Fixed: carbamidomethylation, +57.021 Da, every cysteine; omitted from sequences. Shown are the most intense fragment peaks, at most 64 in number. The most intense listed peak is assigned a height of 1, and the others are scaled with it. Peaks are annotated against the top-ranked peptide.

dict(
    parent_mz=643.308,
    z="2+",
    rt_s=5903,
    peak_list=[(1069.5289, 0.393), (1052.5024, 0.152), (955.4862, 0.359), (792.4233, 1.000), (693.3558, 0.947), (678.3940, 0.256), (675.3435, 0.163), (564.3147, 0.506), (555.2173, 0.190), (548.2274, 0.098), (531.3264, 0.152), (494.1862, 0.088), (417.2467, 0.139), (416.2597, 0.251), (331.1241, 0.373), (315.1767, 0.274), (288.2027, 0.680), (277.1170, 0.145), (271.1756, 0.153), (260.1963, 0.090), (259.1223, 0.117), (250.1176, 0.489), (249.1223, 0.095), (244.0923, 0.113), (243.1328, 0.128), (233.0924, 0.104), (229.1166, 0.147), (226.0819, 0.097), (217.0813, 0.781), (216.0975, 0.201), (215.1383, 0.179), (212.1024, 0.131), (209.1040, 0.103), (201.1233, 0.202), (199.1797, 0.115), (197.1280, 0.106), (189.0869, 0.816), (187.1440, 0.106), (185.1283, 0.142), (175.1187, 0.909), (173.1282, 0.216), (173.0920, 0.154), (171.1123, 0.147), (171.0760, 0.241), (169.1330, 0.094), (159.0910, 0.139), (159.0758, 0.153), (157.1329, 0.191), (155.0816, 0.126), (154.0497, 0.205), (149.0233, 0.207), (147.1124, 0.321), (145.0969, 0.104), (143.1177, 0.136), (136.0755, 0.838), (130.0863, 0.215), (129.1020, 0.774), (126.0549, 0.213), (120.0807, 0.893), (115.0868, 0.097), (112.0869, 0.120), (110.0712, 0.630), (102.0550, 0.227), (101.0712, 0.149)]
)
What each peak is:
  175.12 y1 +R
  288.20 y2 +L
  417.25 y3 +E
  564.31 y4 +F
  693.36 y5 +E
  792.42 y6 +V
  955.49 y7 +Y
  1069.53 y8 +N
  217.08 b2 +SE
  331.12 b3 +N
  494.19 b4 +Y
  271.18 y2-NH3
  675.34 y5-H2O
  1052.50 y8-NH3
  189.09 a2
  201.12 internal VE-CO
  215.14 internal EL-CO
  216.10 internal EN-CO
  226.08 internal EN-H2O
  229.12 internal VE
  243.13 internal EL
  244.09 internal EN
  249.12 internal EF-CO
  277.12 internal EF
  102.06 imm. E
  112.09 imm. R-NH3
  120.08 imm. F
  136.08 imm. Y
Candidate sequences: {"SENYVEFELR": "99%"}
Formula: C57H84N14O20; Cleavages seen: 8 of 9; Protein match: Ceramidase (A0A3Q0KUG7); Organism: Schistosoma mansoni; Precursor neutral mass: 1284.601 Da

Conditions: Material from Schistosoma mansoni was analysed. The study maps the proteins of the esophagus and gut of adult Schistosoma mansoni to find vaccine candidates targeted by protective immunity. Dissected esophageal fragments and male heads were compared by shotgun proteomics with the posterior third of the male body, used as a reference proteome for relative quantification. Conditions of this sample: material: male posterior third (back end); time: adult, 45 days after mouse infection; sex: male. Digestion enzyme: trypsin.